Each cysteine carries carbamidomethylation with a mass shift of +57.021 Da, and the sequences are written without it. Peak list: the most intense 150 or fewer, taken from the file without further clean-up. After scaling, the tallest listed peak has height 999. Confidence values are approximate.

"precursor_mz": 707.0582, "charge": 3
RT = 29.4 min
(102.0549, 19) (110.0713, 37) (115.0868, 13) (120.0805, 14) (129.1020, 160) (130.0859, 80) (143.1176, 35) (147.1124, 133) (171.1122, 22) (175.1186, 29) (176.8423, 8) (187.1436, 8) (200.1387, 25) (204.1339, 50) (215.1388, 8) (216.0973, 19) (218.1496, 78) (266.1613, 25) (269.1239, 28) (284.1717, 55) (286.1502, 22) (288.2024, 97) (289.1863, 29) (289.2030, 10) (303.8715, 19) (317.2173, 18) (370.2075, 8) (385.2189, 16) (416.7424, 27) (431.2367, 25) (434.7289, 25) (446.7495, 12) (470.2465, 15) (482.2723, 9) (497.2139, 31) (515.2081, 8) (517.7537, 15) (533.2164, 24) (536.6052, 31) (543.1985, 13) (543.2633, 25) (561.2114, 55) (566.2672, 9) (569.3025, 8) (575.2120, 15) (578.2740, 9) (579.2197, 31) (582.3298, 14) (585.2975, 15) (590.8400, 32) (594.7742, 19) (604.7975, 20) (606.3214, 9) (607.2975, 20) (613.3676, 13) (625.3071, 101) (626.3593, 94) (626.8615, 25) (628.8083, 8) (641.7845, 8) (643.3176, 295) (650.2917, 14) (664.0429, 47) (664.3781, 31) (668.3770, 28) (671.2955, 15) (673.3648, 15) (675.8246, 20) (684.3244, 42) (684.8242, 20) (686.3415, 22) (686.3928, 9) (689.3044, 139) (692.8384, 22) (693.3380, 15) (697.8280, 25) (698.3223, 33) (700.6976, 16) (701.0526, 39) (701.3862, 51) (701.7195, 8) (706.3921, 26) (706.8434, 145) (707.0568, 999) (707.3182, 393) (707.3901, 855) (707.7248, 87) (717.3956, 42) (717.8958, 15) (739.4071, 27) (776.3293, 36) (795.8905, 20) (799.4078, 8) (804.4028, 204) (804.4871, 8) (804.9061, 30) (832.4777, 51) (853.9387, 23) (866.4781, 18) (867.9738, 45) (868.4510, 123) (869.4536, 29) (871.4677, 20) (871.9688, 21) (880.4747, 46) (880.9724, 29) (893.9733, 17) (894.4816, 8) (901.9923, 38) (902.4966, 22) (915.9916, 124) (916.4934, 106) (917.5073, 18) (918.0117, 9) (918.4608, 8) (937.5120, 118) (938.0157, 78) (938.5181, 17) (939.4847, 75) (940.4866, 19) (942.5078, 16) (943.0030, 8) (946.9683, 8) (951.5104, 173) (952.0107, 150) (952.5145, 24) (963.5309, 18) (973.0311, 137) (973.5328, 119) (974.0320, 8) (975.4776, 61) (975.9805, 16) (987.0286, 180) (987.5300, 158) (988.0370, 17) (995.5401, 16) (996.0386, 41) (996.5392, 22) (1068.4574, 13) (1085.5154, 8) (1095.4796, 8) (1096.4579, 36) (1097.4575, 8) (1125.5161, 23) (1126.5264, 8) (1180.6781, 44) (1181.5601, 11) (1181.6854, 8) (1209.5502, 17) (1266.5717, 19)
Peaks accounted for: y1 = 147.11; y2 = 218.15; y3 = 289.19; y12 = 1180.68; y12++ = 590.84; y13++ = 626.36; y18++ = 867.97; y20+++ = 664.04; b2 = 286.15; b3 = 385.22; b4 = 482.27; b5 = 569.30; b6 = 668.38; b7 = 739.41; b7++ = 370.21; b8 = 868.45; b8++ = 434.73; b9 = 939.48; b9++ = 470.25; b13++ = 717.40; b17++ = 880.47; b18++ = 915.99; b19++ = 951.51; b20++ = 987.03; y1-H2O = 129.10; y1-NH3 = 130.09; y2-H2O = 200.14; y12-NH3++ = 582.33; b2-NH3 = 269.12; b17-H2O++ = 871.47; b19-H2O++ = 942.51; a1 = 102.05; precursor-H2O+++ = 701.05; precursor+++ = 707.06; y13++ isotope = 626.86; y20+++ isotope = 664.38; precursor-H2O+++ isotope = 701.39; precursor-H2O+++ 2nd isotope = 701.72; precursor+++ isotope = 707.39; precursor+++ 2nd isotope = 707.72; b13++ isotope = 717.90; b8 isotope = 869.45; b17-H2O++ isotope = 871.97; b17++ isotope = 880.97; b18++ isotope = 916.49; b9 isotope = 940.49; b19-H2O++ isotope = 943.00; b19++ isotope = 952.01; b19++ 2nd isotope = 952.51; b20++ isotope = 987.53; b20++ 2nd isotope = 988.04; y12 isotope = 1181.69
Best match: ERVPSVAEAPQLRPAGTAAAK
Confidence: 99%
Modified residues: none
Protein's organism: Homo sapiens

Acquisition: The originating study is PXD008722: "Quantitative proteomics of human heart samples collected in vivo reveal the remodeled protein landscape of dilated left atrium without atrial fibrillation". The origin of the sample is Homo sapiens. Recorded for this sample: material: right atrium biopsy; clinical group: mitral valve regurgitation; fraction: 12. Enzyme used for proteolysis: trypsin. Instrument and fragmentation method: Q Exactive, HCD.